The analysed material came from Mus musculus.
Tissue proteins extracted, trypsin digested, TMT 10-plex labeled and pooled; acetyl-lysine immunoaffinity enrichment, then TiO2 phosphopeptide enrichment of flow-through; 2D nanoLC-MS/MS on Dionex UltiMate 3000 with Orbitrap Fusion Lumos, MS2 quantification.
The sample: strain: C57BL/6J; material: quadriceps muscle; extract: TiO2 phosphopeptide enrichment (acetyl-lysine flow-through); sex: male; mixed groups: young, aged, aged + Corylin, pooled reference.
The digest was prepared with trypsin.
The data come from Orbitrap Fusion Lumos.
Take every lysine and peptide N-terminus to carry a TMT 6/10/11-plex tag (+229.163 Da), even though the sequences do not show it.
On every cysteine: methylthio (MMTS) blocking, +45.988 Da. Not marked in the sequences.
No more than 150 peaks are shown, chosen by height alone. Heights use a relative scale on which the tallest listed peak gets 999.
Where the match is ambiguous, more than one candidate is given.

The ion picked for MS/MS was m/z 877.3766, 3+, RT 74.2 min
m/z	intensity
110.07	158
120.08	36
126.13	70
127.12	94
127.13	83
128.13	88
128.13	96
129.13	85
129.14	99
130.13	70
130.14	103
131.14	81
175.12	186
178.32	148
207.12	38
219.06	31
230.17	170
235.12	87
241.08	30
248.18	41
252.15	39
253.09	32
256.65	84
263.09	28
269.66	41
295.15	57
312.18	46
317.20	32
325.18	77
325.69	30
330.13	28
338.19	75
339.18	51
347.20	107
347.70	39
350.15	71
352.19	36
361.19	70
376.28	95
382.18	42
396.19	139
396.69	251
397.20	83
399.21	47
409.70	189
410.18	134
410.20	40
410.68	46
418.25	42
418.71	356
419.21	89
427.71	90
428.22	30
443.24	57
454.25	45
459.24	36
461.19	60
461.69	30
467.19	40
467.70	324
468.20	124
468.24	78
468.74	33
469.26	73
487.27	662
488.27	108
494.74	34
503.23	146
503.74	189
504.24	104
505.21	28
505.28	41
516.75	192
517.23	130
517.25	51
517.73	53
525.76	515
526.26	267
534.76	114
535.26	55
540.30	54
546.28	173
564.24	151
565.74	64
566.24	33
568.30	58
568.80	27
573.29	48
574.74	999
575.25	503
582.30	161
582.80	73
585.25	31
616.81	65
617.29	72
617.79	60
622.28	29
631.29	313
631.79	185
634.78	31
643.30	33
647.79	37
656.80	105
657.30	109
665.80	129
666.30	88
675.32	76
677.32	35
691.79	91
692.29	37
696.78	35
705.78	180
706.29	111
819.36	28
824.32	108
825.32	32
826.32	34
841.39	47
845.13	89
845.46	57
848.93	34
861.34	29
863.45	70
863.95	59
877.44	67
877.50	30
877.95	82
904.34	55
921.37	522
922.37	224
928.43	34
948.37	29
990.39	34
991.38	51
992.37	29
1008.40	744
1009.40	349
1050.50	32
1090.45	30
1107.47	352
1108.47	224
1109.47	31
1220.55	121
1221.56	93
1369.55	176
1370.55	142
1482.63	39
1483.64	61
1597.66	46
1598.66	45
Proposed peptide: STS[Phospho]PHDVDLCLVSPCEFSHR (0.98)
Molecular formula: C104[13C]4H170N28[15N]O37PS4
Mass error: +1.6 ppm
Bonds covered: 18 of 19
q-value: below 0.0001
Measured neutral mass: 2629.108 Da
Order taken from the database: P4-H5
Peak labels:
175.12: y_1
312.18: y_2
399.21: y_3
546.28: y_4
675.32: y_5
824.32: y_6
921.37: y_7
461.19: y_7(2+)
1008.40: y_8
1107.47: y_9
1220.55: y_10
1369.55: y_11
1482.63: y_12
1597.66: y_13
317.20: b_1
418.25: b_2
585.25: b_3
819.36: b_5
410.18: b_5(2+)
467.70: b_6(2+)
517.23: b_7(2+)
574.74: b_8(2+)
631.29: b_9(2+)
705.78: b_10(2+)
295.15: y_2-NH3
382.18: y_3-NH3
904.34: y_7-NH3
990.39: y_8-H2O
991.38: y_8-NH3
1090.45: y_9-NH3
487.27: b_3-H3PO4
361.19: b_5-H3PO4(2+)
418.71: b_6-H3PO4(2+)
468.24: b_7-H3PO4(2+)
1050.50: b_8-H3PO4
525.76: b_8-H3PO4(2+)
565.74: b_8-H2O(2+)
582.30: b_9-H3PO4(2+)
622.28: b_9-H2O(2+)
656.80: b_10-H3PO4(2+)
696.78: b_10-H2O(2+)
207.12: internal-PH-CO
235.12: internal-PH
253.09: internal-HD
263.09: internal-LC
330.13: internal-DVD
350.15: internal-PHD
467.19: internal-HDVD
564.24: internal-PHDVD
677.32: internal-PHDVDL
110.07: H immonium
120.08: F immonium
230.17: intact tag
126.13: reporter ion
127.12: reporter ion
127.13: reporter ion
128.13: reporter ion
128.13: reporter ion
129.13: reporter ion
129.14: reporter ion
130.13: reporter ion
130.14: reporter ion
131.14: reporter ion
410.68: b_5(2+)+i
419.21: b_6-H3PO4(2+)+i
461.69: y_7(2+)+i
468.20: b_6(2+)+i
468.74: b_7-H3PO4(2+)+i
488.27: b_3-H3PO4+i
517.73: b_7(2+)+i
526.26: b_8-H3PO4(2+)+i
566.24: b_8-H2O(2+)+i
575.25: b_8(2+)+i
582.80: b_9-H3PO4(2+)+i
631.79: b_9(2+)+i
657.30: b_10-H3PO4(2+)+i
706.29: b_10(2+)+i
825.32: y_6+i
922.37: y_7+i
992.37: y_8-NH3+i
1009.40: y_8+i
1108.47: y_9+i
1109.47: y_9+2i
1221.56: y_10+i
1370.55: y_11+i
1483.64: y_12+i
1598.66: y_13+i